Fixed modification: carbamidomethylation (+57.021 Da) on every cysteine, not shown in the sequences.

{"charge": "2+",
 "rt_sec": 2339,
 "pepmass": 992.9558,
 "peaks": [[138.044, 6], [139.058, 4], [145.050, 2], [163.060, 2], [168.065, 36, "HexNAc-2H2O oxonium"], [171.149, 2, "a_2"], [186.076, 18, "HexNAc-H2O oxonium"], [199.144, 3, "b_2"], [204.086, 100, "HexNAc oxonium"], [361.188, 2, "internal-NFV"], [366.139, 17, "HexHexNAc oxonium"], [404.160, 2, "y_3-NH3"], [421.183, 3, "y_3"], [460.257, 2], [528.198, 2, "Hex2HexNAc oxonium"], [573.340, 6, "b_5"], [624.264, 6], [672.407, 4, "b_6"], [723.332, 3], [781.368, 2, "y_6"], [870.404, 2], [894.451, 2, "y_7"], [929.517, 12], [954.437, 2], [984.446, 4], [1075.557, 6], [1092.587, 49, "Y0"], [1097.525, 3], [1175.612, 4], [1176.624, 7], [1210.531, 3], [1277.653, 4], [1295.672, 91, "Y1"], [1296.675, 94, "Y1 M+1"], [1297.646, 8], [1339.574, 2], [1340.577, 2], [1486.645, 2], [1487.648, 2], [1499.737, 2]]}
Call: VVINFVCN(HexNAc2Hex3)K
How sure: good
Close rivals: nothing close
Modified residues: an N-glycan of composition HexNAc2Hex3 on N8; Monoisotopic mass: 1983.8970 Da; Cleavages seen: 4 of 8; Taxon: Sordaria macrospora; Precursor neutral mass: 1983.897 Da; Stretches of unproven order: N4-F5, C7-K9

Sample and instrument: The sample was taken from Sordaria macrospora. Experimental condition: strain: R19027 (wild type); genotype: wild type; genome: PRJNA391581; material: mycelium; time: 7 days; medium: BMM liquid medium; method: trypsin digestion, pH 8. Proteins were digested with trypsin.